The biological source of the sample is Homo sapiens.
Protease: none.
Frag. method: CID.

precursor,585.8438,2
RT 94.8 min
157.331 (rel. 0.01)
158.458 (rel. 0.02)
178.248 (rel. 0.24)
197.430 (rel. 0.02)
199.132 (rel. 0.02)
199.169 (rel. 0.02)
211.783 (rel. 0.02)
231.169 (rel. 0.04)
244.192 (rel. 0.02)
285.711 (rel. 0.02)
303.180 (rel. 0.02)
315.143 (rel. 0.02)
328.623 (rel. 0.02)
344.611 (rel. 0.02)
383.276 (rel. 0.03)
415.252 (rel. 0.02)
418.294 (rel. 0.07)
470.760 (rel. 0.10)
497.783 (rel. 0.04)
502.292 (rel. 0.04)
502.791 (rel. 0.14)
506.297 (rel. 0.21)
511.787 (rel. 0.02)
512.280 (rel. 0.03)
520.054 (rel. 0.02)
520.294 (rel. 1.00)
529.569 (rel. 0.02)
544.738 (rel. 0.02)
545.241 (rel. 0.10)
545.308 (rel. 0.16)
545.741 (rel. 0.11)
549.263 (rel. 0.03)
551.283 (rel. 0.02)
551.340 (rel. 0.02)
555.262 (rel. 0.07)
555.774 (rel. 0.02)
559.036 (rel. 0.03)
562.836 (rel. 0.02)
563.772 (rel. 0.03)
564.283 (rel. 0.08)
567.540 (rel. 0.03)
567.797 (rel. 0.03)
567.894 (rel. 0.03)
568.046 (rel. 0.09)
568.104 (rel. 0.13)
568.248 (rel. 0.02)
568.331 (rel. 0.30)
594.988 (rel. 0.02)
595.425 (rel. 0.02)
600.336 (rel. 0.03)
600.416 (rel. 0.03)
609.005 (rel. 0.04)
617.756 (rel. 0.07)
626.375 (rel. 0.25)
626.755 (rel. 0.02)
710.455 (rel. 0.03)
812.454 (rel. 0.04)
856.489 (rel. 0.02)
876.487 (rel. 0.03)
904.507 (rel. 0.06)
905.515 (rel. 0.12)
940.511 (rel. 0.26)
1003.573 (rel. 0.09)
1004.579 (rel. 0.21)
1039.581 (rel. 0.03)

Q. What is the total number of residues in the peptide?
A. The peptide has 9 residues.

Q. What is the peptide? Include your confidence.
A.
- RLLGWWQVL (prob. 99%)

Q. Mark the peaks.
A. y2 (231.169), y4 (545.308), b3 (383.276), b5 (626.375), b6 (812.454), b7 (940.511), b7^2 (470.760), b8 (1039.581), b8^2 (520.294)

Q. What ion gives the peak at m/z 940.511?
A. The m/z 940.511 peak is b7, meaning the first 7 residues (RLLGWWQ), charge 1+.